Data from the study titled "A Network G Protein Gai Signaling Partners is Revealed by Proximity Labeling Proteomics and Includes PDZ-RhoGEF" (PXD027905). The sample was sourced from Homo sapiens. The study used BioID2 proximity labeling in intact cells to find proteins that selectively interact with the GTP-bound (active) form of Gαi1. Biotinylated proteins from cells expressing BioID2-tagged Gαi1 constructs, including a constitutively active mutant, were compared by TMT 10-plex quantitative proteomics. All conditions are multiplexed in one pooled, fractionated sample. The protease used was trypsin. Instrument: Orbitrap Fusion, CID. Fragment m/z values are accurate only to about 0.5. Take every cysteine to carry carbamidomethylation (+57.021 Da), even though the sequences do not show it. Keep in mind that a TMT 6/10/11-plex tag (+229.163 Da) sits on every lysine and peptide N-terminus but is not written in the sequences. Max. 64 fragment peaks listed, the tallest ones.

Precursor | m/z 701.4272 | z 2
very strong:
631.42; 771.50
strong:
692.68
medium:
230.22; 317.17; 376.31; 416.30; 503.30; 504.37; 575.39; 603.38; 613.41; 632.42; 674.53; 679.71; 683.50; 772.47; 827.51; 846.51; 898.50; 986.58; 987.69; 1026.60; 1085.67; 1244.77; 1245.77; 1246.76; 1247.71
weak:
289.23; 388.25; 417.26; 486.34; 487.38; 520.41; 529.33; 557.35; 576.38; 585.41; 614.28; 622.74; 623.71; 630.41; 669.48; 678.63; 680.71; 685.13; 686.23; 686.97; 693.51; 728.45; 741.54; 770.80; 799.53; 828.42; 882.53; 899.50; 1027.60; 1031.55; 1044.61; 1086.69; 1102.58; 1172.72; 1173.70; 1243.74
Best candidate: SVSQPVAQK
Probability correct: 99%
Chemical formula: C56[13C]8H110N14[15N]2O18 | Calculated monoisotopic mass: 1400.8393 Da | Matched intensity: 68% | Cleavages seen: 8 of 8 | Protein match: Probable JmjC domain-containing histone demethylation protein 2C (JMJD1C, Q15652) | Position in protein: 1437-1445 | Species: Homo sapiens | Precursor neutral mass: 1400.840 Da | Residues the ladder does not order: none
Fragment matches: 289.23 [a1]; 317.17 [b1]; 376.31 [y1]; 388.25 [a2]; 416.30 [b2]; 417.26 [b2 isotope]; 503.30 [b3]; 504.37 [y2]; 557.35 [y3-H2O]; 575.39 [y3]; 576.38 [y3 isotope]; 603.38 [a4]; 613.41 [b4-H2O]; 631.42 [b4]; 632.42 [b4 isotope]; 674.53 [y4]; 692.68 [precursor-H2O^2]; 728.45 [b5]; 771.50 [y5]; 772.47 [y5 isotope]; 799.53 [a6]; 827.51 [b6]; 828.42 [b6 isotope]; 882.53 [y6-NH3]; 898.50 [b7]; 986.58 [y7]; 987.69 [y7 isotope]; 1026.60 [b8]; 1027.60 [b8 isotope]; 1085.67 [y8]; 1086.69 [y8 isotope]